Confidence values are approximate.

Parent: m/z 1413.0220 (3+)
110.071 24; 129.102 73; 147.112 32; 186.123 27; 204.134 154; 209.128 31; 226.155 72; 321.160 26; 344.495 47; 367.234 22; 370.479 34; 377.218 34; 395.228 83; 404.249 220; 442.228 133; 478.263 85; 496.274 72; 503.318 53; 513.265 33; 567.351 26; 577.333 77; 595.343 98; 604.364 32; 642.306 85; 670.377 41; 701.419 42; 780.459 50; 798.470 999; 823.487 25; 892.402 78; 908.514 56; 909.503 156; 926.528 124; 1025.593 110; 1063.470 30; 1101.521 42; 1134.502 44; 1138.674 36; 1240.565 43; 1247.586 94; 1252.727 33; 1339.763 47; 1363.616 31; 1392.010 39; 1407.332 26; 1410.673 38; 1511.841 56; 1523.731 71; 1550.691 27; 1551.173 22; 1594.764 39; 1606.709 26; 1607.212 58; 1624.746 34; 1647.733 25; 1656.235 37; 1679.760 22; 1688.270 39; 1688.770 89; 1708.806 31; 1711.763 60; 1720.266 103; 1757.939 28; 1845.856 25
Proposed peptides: {"KPTDAESYGNAIYIANHQNNYDM[Oxidation]VTASNIVQPPTVTVGK": 0.99}
PTMs: oxidation on M23 | Protein match: 1-acyl-sn-glycerol-3-phosphate acyltransferase (plsC, P26647) | Position in protein: 57-95 | Precursor neutral mass: 4236.044 Da
Assignments: imm H (110.071), y1-H2O (129.102), y1 (147.112), y2-H2O (186.123), y2 (204.134), b2-NH3 (209.128), b2 (226.155), internal PPTV (395.228), y4 (404.249), b4 (442.228), internal PPTVT (496.274), y5 (503.318), b5 (513.265), internal PPTVTV (595.343), y6 (604.364), b6 (642.306), y13 2+ (670.377), y7 (701.419), y8-H2O (780.459), y8 (798.470), b8 (892.402), y9-H2O (908.514), y9-NH3 (909.503), y9 (926.528), y10 (1025.593), b10 (1063.470), b20 2+ (1101.521), b11 (1134.502), y11 (1138.674), b22 2+ (1240.565), b12 (1247.586), y12 (1252.727), y13 (1339.763), b24 2+ (1363.616), precursor-NH3 3+ (1407.332), b13 (1410.673), y15 (1511.841), b14 (1523.731), b15 (1594.764), b29 2+ (1606.709), b29 2+ isotope (1607.212), b30-NH3 2+ (1647.733), b30 2+ (1656.235), b16 (1708.806), b31-NH3 2+ (1711.763), b31 2+ (1720.266), y17 (1757.939), b17 (1845.856)

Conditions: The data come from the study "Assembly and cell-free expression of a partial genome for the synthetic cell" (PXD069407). Proteolysis: trypsin. Mass spectrometer: Q Exactive.